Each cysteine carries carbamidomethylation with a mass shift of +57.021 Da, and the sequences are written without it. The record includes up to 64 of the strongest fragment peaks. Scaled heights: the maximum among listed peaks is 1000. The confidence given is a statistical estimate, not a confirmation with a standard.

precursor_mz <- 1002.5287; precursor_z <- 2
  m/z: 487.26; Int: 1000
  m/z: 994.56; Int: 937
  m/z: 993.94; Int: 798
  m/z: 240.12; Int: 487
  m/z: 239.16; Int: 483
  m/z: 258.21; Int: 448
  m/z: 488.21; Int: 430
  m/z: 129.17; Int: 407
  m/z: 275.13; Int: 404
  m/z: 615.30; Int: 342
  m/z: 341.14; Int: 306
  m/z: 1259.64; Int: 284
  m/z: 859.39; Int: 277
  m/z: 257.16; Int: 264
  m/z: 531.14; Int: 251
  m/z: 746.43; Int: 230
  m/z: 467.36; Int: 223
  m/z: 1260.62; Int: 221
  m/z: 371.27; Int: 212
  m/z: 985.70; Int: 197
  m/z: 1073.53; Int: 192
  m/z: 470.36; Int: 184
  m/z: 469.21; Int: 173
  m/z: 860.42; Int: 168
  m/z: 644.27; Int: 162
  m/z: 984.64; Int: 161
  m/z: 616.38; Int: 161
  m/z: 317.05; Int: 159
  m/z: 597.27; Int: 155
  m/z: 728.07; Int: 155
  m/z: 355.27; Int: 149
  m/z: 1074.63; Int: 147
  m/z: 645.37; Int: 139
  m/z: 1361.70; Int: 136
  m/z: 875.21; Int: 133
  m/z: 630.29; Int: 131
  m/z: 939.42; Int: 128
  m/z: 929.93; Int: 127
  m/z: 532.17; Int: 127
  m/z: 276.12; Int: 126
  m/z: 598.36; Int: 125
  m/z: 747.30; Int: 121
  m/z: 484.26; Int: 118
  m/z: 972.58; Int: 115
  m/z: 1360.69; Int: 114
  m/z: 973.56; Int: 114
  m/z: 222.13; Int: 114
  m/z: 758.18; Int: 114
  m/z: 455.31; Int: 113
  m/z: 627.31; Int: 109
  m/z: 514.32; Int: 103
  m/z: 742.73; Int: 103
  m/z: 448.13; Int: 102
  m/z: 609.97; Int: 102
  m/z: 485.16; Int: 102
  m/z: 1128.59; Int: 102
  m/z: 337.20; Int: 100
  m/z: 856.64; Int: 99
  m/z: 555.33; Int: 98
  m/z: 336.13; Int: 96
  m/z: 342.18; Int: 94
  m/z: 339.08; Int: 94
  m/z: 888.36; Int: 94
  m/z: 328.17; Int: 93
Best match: QKNLCTWTILMKPDQK
Match probability: 99%
Next best: n/a
Modifications: only the fixed ones
Formula: C88H146N24O25S2
Precursor error: +4.8 ppm
Bonds covered: 12 of 15
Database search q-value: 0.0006
Precursor neutral mass: 2003.043 Da
Peak annotations: y2 = 275.13; y4 = 487.26; y5 = 615.30; y6 = 746.43; y7 = 859.39; y8 = 972.58; y9 = 1073.53; y10 = 1259.64; y11 = 1360.69; b2 = 257.16; b3 = 371.27; b4 = 484.26; b5 = 644.27; y4-18 = 469.21; y5-18 = 597.27; b2-18 = 239.16; b2-17 = 240.12; b5-17 = 627.31; b9-17 = 1128.59; a11 = 1361.70; y10^2+ or b10^2+ = 630.29; prec-18^2+ = 993.94; y4 13C = 488.21; y5 13C = 616.38; y6 13C = 747.30; y7 13C = 860.42; y9 13C = 1074.63; y10 13C = 1260.62

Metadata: Sample organism: Sus scrofa domesticus. Recorded for this sample: strain: Duroc; material: seminal plasma extracellular vesicles; method: nano-LC C18, Orbitrap Fusion Lumos, positive mode, data-dependent acquisition. Enzymatic digestion was performed using trypsin. Fragmentation by HCD. Fragment tolerance: 0.5 m/z.